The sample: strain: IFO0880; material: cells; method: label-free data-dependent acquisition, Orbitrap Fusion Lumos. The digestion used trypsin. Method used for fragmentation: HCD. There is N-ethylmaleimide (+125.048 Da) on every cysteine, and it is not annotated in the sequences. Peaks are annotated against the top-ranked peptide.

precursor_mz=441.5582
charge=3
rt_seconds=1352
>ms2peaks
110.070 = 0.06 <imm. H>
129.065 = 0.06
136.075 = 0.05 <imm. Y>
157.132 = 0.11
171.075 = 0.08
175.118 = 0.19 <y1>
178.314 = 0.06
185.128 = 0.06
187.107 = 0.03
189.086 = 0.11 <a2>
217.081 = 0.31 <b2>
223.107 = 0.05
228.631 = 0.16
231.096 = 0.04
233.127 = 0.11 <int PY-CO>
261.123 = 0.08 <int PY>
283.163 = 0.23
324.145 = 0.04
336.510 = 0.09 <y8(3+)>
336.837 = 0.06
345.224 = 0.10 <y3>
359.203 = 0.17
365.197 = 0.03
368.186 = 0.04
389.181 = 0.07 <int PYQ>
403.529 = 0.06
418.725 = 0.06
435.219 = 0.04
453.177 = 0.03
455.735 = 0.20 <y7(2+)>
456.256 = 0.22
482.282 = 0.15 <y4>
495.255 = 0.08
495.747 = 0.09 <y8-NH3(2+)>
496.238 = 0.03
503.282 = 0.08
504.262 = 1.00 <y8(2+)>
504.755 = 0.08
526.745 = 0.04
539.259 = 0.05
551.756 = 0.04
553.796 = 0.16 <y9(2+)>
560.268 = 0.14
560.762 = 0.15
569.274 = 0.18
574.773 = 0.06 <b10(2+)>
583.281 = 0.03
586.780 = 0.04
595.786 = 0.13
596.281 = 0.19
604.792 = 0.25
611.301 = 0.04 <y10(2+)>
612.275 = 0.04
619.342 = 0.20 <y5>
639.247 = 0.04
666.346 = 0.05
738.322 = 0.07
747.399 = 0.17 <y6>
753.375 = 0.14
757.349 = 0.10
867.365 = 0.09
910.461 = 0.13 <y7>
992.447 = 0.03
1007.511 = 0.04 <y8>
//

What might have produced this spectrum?
TDVPYQHHGLR - 0.99